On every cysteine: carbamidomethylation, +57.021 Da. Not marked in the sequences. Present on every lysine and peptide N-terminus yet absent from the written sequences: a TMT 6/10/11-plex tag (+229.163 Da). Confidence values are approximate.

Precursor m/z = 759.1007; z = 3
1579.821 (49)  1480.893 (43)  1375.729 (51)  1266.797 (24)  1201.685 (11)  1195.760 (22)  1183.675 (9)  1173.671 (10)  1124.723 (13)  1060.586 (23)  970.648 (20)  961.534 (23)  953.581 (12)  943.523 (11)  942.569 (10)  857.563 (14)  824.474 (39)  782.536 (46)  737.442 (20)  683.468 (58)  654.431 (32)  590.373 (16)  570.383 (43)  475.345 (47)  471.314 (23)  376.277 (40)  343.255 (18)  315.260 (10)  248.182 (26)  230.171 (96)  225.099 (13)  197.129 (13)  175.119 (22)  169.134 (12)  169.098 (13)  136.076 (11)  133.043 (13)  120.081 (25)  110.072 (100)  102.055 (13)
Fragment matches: 376.277 y1 +K, 475.345 y2 +V, 590.373 y3 +D, 737.442 y4 +F, 824.474 y5 +S, 961.534 y6 +H, 343.255 b1 +L, 471.314 b2 +Q, 570.383 b3 +V, 683.468 b4 +I, 782.536 b5 +V, 942.569 b6 +C, 1201.685 b9 +SAT, 943.523 y6-H2O, 1183.675 b9-H2O, 315.260 a1, 225.099 int. HS, 110.072 imm. H, 120.081 imm. F, 133.043 imm. C(cam), 230.171 intact tag
Shortlist: {"LQVIVCSATLHSFDVK": 0.99}
Chemical formula: C97[13C]8H173N23[15N]2O28S; Theoretical neutral mass: 2274.2812 Da; Error: -0.4 ppm; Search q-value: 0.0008; From protein: ATP-dependent RNA helicase DDX1 (DDX1, Q92499); Organism: Homo sapiens; Observed mass: 2274.280 Da; Residues the ladder does not order: S7-T9

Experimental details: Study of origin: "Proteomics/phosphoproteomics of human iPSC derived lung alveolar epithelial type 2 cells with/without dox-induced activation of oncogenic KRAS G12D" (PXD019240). Organism of origin: Homo sapiens. Recorded for this sample: strain: iPSC line with NKX2-1 GFP and SFTPC tdTomato reporters; material: iPSC-derived alveolar epithelial type 2 cells; genotype: doxycycline-inducible KRAS G12D in AAVS1; extract: whole proteome; tmt mix: doxycycline vs vehicle. For digestion, trypsin was used. The spectra were recorded on Q Exactive HF-X. Fragment m/z values are singly charged equivalents where a charge could be assigned, and as recorded otherwise.